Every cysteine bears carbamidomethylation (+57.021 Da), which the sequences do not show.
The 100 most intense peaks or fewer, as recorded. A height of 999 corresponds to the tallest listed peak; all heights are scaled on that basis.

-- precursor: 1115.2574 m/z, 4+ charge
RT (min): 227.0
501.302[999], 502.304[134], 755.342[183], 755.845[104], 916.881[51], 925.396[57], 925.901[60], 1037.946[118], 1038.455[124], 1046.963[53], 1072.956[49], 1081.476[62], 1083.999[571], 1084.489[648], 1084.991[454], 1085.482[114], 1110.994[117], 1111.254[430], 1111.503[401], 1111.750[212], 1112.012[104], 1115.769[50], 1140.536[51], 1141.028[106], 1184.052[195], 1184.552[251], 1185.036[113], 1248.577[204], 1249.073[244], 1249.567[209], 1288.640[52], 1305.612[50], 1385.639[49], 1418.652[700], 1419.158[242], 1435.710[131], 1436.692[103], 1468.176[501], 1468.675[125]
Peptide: QAFEEAIHTHAYQYCIESLGMDEGEIFNMYHEIPSVAK - possible
Precursor neutral mass: 4457.000 Da
Peaks accounted for: 501.302 y5, 502.304 y5 iso1, 755.342 b13-NH3++, 755.845 b13-NH3++ iso1, 916.881 b15-NH3++, 925.396 b15++, 925.901 b15++ iso1, 1037.946 b17-NH3++, 1038.455 b17-NH3++ iso1, 1046.963 y18-NH3++, 1081.476 b18-NH3++, 1083.999 y19++, 1110.994 prec-NH3++++, 1111.254 prec-NH3++++ iso1, 1111.503 prec-NH3++++ iso2, 1111.750 prec-NH3++++ iso3, 1140.536 y20++, 1141.028 y20++ iso1, 1184.052 y21++, 1184.552 y21++ iso1, 1248.577 y22++, 1249.073 y22++ iso1, 1249.567 y22++ iso2, 1288.640 y11, 1418.652 y12-NH3, 1435.710 y12

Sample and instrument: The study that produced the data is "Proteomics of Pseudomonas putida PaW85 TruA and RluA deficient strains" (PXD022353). The sample was prepared from Pseudomonas putida KT2440. Sample conditions: strain: PaW85 (KT2440 isogenic); material: whole cells; genotype: wild type; medium: M9 glucose + casamino acids; time: mid-log phase. Digestion: trypsin. The instrument in this experiment was LTQ Orbitrap XL.